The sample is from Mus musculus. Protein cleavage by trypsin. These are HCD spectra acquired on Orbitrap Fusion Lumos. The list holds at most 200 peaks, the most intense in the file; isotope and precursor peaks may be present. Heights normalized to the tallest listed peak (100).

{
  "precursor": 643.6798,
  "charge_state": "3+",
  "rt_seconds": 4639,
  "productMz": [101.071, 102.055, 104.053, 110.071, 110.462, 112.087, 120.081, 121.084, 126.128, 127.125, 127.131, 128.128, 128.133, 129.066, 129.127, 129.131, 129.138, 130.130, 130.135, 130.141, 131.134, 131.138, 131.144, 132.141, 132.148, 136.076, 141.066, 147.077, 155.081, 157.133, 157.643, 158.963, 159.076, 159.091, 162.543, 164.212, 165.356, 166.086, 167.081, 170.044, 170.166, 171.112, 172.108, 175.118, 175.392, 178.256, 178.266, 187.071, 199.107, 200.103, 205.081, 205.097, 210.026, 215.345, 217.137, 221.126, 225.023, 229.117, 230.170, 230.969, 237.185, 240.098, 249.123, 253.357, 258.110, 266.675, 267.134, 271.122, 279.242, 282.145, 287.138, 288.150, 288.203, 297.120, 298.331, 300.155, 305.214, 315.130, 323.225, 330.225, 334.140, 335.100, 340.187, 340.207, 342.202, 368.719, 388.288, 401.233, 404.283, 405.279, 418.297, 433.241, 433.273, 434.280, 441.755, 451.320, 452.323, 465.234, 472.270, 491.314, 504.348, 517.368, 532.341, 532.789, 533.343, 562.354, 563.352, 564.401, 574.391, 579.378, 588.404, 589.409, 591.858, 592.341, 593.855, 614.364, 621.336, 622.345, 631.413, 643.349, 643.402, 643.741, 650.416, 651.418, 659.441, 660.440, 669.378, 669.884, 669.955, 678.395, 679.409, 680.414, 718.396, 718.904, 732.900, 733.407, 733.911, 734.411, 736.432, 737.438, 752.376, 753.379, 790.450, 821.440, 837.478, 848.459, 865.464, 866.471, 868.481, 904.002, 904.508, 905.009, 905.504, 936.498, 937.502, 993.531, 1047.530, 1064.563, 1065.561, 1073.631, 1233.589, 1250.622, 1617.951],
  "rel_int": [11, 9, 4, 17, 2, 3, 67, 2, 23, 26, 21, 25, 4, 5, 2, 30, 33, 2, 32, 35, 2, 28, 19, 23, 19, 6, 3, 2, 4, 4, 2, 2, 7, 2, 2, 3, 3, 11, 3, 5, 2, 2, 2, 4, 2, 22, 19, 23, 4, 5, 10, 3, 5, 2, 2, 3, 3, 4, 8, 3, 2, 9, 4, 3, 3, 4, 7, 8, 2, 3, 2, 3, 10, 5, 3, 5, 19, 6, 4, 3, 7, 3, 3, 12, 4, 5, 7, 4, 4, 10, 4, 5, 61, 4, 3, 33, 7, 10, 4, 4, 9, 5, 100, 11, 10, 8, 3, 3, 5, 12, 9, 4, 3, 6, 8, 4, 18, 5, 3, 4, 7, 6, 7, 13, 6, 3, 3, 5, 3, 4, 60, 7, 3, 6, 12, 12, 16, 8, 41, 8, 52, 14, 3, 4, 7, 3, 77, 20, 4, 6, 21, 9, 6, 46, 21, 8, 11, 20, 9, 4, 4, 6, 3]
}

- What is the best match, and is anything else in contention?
  (+304.21)-QVFGEQALMRPTTF (confidence 0.99)

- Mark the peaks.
  - y1, 166.086
- y2, 267.134
- y4, 465.234
- y5, 621.336
- y6, 752.376
- y8, 936.498
- y11, 1250.622
- b1, 433.273
- b2, 532.341
- b3, 679.409
- b4, 736.432
- b6, 993.531
- b7, 1064.563
- b10++, 732.900
- y2-H2O, 249.123
- y11-NH3, 1233.589
- a1, 405.279
- a2, 504.348
- a3, 651.418
- int. GE-CO, 159.076
- int. PT-CO, 171.112
- int. QA-CO, 172.108
- int. GE, 187.071
- int. PT, 199.107
- int. QA, 200.103
- int. FG, 205.097
- int. EQ-H2O, 240.098
- int. EQ, 258.110
- int. PTT-H2O, 282.145
- int. MR, 288.150
- int. GEQ-H2O, 297.120
- int. PTT, 300.155
- int. GEQ, 315.130
- int. FGE, 334.140
- int. LMR, 401.233
- int. ALMR, 472.270
- Imm-Q, 101.071
- Imm-E, 102.055
- Imm-M, 104.053
- Imm-R-NH3, 112.087
- Imm-F, 120.081
- cleaved tag, 305.214
- tag reporter, 126.128
- tag reporter, 127.125
- tag reporter, 127.131
- tag reporter, 128.128
- tag reporter, 128.133
- tag reporter, 129.127
- tag reporter, 129.131
- tag reporter, 129.138
- tag reporter, 130.130
- tag reporter, 130.135
- tag reporter, 130.141
- tag reporter, 131.134
- tag reporter, 131.138
- tag reporter, 131.144
- tag reporter, 132.141
- tag reporter, 132.148
- Imm-F isotope, 121.084
- b1 isotope, 434.280
- b2 isotope, 533.343
- y5 isotope, 622.345
- b3 isotope, 680.414
- b10++ isotope, 733.407
- b10++ 2nd isotope, 733.911
- b10++ 3rd isotope, 734.411
- b4 isotope, 737.438
- y6 isotope, 753.379
- y8 isotope, 937.502
- b7 isotope, 1065.561

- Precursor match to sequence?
  The expected m/z is 643.6790, making the error +1.3 ppm.